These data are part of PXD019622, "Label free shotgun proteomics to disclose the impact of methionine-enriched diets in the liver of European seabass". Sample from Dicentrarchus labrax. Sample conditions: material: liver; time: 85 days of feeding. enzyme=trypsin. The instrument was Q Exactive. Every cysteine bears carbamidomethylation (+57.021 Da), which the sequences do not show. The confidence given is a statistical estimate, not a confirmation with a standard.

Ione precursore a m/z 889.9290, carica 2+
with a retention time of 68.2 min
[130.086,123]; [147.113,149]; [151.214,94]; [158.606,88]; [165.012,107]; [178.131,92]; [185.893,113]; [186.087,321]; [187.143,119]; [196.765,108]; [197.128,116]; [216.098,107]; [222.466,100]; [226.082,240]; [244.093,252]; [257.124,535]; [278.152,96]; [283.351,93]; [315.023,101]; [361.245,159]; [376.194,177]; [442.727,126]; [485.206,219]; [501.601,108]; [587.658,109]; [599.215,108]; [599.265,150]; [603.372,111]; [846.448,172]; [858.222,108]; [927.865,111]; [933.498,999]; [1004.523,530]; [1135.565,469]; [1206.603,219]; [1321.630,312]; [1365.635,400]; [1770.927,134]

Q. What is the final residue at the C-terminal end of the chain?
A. Lysine (K).

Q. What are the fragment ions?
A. y1 at 147.113, y3 at 361.245, y5 at 603.372, y7 at 846.448, y8 at 933.498, y9 at 1004.523, y10 at 1135.565, y11 at 1206.603, y12 at 1321.630, y1-NH3 at 130.086, b2-H2O at 197.128, a2 at 187.143, TN internal at 216.098, NE-H2O internal at 226.082, NE internal at 244.093

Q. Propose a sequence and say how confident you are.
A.
#1 LTNEDAMASNEELTIK: 99%